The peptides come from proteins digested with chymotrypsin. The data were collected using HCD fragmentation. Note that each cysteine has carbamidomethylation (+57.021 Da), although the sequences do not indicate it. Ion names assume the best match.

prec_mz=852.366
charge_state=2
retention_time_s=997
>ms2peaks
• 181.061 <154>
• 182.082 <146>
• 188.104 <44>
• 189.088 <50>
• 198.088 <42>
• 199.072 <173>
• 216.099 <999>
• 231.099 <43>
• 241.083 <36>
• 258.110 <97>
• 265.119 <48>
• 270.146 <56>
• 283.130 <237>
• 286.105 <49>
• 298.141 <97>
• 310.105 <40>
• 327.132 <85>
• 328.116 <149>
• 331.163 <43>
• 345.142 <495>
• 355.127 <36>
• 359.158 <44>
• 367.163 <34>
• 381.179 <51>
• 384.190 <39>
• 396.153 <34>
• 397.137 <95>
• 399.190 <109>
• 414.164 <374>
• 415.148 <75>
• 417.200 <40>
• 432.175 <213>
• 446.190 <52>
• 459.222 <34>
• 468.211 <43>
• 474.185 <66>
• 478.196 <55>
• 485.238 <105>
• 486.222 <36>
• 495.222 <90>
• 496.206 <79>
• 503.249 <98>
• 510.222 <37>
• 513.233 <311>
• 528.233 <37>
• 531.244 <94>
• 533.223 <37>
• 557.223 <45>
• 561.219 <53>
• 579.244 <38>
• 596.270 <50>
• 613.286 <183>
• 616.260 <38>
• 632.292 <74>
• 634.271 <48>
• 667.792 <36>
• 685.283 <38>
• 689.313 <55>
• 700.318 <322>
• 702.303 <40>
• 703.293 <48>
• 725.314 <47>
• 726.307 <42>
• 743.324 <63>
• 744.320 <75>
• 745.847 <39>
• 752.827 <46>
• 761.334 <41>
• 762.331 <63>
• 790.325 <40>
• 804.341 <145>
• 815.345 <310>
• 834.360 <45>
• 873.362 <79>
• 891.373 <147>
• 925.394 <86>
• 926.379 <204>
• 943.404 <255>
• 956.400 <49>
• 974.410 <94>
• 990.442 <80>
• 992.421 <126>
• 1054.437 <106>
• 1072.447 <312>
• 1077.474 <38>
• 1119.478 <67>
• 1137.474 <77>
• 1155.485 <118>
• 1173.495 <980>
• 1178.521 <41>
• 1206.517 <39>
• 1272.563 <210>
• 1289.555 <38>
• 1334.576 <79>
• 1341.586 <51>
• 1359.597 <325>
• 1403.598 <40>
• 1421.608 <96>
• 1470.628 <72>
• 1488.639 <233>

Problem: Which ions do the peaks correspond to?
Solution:
  182.082 y1
  188.104 a2
  189.088 internal ST
  198.088 b2-H2O
  199.072 b2-NH3
  216.099 b2
  231.099 internal TE
  258.110 internal QE
  265.119 y2-H2O
  283.130 y2
  327.132 b3-H2O
  328.116 b3-NH3
  331.163 internal DSK
  345.142 b3
  359.158 internal TEQ
  414.164 b4-H2O
  415.148 b4-NH3
  417.200 internal ESVT
  432.175 b4
  446.190 internal DSKD
  459.222 internal QDSK
  474.185 internal TEQD
  503.249 a5
  513.233 b5-H2O
  531.244 b5
  613.286 y5
  632.292 b6
  667.792 b12(2+)
  700.318 y6
  702.303 b13-H2O(2+)
  743.324 b7-H2O
  752.827 b14-H2O(2+)
  761.334 b7
  815.345 y7
  925.394 y8-H2O
  926.379 y8-NH3
  943.404 y8
  1054.437 y9-H2O
  1072.447 y9
  1155.485 y10-H2O
  1173.495 y10
  1272.563 y11
  1334.576 b12
  1341.586 y12-H2O
  1359.597 y12
  1403.598 b13-H2O
  1421.608 b13
  1470.628 y13-H2O
  1488.639 y13

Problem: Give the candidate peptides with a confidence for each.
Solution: SQESVTEQDSKDSTY
ID confidence: near certain, 99%

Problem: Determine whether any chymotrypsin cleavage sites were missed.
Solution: No.